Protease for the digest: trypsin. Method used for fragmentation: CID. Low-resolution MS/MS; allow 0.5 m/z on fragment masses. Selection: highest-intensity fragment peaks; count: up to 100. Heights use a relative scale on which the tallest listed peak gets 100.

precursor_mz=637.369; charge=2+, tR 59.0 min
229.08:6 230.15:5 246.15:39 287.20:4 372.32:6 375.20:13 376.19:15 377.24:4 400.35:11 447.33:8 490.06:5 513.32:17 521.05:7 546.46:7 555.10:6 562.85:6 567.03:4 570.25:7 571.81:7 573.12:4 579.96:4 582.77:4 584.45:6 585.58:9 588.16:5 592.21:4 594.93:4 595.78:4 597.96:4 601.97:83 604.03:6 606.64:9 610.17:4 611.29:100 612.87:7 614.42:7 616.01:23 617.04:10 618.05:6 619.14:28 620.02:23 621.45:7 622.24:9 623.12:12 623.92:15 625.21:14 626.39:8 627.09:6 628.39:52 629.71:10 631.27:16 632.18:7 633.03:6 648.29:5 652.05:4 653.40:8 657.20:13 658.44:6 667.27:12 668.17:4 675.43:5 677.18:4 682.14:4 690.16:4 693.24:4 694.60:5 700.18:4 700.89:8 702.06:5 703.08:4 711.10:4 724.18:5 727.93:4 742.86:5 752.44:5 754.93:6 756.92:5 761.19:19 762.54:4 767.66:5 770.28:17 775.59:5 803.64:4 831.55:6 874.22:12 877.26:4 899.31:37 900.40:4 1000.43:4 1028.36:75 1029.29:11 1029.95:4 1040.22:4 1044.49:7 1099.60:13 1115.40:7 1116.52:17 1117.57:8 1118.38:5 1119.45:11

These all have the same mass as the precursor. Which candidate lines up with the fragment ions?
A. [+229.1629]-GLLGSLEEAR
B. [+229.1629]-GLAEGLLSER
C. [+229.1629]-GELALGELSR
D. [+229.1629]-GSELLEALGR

The answer is A. The counts of b and y ions that match are 14 for A, 8 for B, 5 for C and 5 for D.

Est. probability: 0.99
Assigned peaks:
246.15 → y2+
375.20 → y3+
400.35 → b2+
513.32 → b3+
570.25 → b4+
628.39 → parent-H2O++
657.20 → b5+
761.19 → y7+
770.28 → b6+
874.22 → y8+
899.31 → b7+
900.40 → b7+ iso1
1028.36 → b8+
1029.29 → b8+ iso1
1099.60 → b9+